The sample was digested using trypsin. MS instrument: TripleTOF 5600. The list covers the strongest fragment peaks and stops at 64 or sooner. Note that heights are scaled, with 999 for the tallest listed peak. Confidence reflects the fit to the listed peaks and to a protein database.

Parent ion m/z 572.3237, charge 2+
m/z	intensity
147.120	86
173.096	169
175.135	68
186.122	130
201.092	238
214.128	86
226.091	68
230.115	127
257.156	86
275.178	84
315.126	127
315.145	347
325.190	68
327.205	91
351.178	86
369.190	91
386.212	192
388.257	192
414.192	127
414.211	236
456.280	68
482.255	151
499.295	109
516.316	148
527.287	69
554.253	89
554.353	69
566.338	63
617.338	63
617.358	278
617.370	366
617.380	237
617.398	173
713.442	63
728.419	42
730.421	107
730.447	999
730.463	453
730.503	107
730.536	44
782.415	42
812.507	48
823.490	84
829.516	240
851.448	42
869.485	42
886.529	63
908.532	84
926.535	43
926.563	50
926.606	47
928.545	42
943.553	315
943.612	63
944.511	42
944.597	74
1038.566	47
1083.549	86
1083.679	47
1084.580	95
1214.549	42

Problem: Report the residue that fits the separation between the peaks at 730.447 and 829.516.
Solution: The spacing of 99.069 matches valine (V), whose residue mass is 99.068.

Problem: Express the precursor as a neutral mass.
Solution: The neutral mass is 1142.633 Da, from (m/z − 1.00728) × 2.

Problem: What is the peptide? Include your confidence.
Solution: AENVITQLQK, 99%

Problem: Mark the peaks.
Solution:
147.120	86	?
173.096	169	a2+
175.135	68	?
186.122	130	?
201.092	238	b2+
214.128	86	?
226.091	68	?
230.115	127	int. TQ
257.156	86	?
275.178	84	y2+
315.126	127	b3+
315.145	347	?
325.190	68	?
327.205	91	int. NVI
351.178	86	?
369.190	91	?
386.212	192	?
388.257	192	y3+
414.192	127	b4+
414.211	236	?
456.280	68	int. ITQL
482.255	151	?
499.295	109	y4-NH3+
516.316	148	y4+
527.287	69	b5+
554.253	89	?
554.353	69	?
566.338	63	?
617.338	63	?
617.358	278	y5+
617.370	366	?
617.380	237	?
617.398	173	?
713.442	63	y6-NH3+
728.419	42	?
730.421	107	?
730.447	999	y6+
730.463	453	?
730.503	107	?
730.536	44	?
782.415	42	?
812.507	48	y7-NH3+
823.490	84	?
829.516	240	y7+
851.448	42	b8-H2O+
869.485	42	b8+
886.529	63	?
908.532	84	?
926.535	43	y8-NH3+
926.563	50	?
926.606	47	?
928.545	42	?
943.553	315	y8+
943.612	63	?
944.511	42	?
944.597	74	?
1038.566	47	?
1083.549	86	?
1083.679	47	?
1084.580	95	?
1214.549	42	?

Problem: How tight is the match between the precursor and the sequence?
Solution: The calculated value is m/z 572.3220, and the resulting error is +2.9 ppm.

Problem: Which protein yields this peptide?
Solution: alpha-1,2-Mannosidase (LOC103642037, K7TW48, Zea mays), residues 276 to 285 (shared; other genes: 2).

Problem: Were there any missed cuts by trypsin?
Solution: Zero missed sites.